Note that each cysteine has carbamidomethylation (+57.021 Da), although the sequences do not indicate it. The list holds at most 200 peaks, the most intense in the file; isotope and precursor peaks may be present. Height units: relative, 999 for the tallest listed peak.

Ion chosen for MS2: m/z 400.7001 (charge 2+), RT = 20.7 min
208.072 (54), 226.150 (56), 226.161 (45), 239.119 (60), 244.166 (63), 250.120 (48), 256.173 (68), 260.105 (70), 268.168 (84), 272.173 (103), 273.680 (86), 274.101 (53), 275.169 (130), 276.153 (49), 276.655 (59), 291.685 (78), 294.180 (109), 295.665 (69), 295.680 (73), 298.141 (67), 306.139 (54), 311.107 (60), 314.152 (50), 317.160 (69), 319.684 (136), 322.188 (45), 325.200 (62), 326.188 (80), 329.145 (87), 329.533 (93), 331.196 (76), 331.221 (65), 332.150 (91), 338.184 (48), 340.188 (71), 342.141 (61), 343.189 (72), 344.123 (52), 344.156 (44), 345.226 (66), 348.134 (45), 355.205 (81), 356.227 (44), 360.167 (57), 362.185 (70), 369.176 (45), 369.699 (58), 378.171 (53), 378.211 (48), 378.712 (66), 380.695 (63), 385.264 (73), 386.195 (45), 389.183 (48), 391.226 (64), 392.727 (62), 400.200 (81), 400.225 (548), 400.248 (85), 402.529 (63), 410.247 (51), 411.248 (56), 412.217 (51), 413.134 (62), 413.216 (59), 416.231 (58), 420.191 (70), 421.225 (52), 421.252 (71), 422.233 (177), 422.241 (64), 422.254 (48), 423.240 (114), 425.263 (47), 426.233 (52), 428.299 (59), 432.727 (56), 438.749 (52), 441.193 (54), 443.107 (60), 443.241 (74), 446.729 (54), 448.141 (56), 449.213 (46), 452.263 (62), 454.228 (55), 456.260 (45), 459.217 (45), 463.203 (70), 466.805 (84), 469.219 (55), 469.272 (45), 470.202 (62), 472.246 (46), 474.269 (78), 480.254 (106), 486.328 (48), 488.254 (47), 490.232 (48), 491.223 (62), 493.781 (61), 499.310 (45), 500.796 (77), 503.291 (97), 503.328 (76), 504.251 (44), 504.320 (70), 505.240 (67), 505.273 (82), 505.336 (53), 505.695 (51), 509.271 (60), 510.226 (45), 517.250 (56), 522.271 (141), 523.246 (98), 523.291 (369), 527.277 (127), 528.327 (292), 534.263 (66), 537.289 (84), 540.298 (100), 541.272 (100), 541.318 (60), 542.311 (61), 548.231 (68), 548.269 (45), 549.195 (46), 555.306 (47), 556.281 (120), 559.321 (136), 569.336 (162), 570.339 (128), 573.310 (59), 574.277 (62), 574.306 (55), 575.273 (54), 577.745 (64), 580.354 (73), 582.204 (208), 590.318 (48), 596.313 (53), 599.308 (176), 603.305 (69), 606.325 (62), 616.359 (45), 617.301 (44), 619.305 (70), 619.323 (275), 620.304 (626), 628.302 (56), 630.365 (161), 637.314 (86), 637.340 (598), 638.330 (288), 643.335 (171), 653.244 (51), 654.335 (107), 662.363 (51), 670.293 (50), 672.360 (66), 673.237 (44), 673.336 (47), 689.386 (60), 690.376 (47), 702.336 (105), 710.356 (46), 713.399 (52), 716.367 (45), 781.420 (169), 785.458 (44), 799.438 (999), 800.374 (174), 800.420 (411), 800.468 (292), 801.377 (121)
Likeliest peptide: YNTFGAK
Certainty: 0.95
Chemical formula: C37H53N9O11 | Monoisotopic mass: 799.3865 Da | Precursor error: -1.0 ppm | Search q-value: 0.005 | Observed mass: 799.386 Da | Order not fixed by the main ion series: G5-K7
Assignments: 620.304: y6-17, 637.340: y6, 523.291: y5, 619.323: y6-18, 275.169: y3, 505.273: y5-18, 260.105: b2-18, 422.241: y4, 250.120: a2

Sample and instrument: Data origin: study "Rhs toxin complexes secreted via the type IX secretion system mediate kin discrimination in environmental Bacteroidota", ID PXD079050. The sample analysed here came from Chryseobacterium nematophagum. Recorded for this sample: material: culture supernatant (secreted proteins); time: overnight culture; extract: TCA precipitation. Cleavage enzyme: trypsin. Spectrometer: timsTOF HT.